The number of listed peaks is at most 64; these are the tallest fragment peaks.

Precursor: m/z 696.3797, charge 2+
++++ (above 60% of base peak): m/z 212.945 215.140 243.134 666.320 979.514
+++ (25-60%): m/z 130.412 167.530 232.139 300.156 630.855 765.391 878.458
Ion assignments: y2 (232.139), y6 (666.320), y7 (765.391), y8 (878.458), y9 (979.514), b2 (243.134), b3 (300.156), a2 (215.140)
Peptide: LEGITLVYVGDGR
Confidence: secure
Molecular formula: C62H102N16O20
Mass error: -0.6 ppm
Matched intensity: 71%
Backbone bonds with an ion: 7 of 12
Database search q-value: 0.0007
Order not fixed by the main ion series: L1-E2, Y8-D11, G12-R13

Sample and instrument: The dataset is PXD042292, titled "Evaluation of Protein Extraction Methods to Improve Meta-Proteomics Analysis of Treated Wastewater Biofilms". Digested with trypsin. Which instrument? Q Exactive HF.